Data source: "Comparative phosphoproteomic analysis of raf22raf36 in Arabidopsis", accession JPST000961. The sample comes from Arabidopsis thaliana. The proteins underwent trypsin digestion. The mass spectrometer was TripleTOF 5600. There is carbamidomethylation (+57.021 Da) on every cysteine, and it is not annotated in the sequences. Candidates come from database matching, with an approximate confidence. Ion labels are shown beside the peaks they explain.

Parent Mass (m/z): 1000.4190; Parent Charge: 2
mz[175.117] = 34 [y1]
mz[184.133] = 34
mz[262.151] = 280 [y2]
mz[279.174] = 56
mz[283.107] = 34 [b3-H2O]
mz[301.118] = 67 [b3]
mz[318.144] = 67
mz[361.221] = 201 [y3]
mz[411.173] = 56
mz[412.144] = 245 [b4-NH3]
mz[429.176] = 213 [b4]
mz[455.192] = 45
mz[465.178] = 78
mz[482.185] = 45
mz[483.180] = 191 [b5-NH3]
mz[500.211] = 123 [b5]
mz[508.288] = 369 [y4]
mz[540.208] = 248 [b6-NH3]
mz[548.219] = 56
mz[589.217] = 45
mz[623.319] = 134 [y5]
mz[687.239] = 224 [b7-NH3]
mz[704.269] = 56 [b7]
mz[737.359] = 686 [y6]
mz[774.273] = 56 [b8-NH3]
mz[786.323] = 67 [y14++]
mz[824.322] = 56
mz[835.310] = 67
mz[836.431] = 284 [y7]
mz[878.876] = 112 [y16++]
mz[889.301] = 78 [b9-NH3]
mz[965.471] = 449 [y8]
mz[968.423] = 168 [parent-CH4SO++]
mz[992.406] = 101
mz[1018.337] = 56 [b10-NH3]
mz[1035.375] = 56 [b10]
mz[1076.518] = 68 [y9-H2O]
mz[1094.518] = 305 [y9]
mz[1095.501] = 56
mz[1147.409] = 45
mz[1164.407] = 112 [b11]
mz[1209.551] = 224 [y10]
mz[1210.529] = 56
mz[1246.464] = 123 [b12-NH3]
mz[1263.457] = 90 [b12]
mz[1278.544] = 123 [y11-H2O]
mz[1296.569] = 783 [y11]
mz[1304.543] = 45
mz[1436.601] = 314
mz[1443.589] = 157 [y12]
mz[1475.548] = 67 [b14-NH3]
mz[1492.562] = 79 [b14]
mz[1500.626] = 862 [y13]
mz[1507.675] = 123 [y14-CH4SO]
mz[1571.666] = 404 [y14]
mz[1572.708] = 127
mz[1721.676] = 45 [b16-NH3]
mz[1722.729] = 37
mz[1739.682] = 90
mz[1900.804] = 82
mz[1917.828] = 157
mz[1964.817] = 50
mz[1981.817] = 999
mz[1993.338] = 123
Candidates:
- QDGQAGM(+15.99)SDEEVNDFVSR: almost certain
PTMs: oxidation on M7
Chemical formula: C79H122N24O35S
Monoisotopic mass: 1998.8225 Da
Precursor mass error: +0.5 ppm
Explained intensity: 73%
Bonds covered: 16 of 17
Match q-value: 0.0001
Precursor neutral mass: 1998.823 Da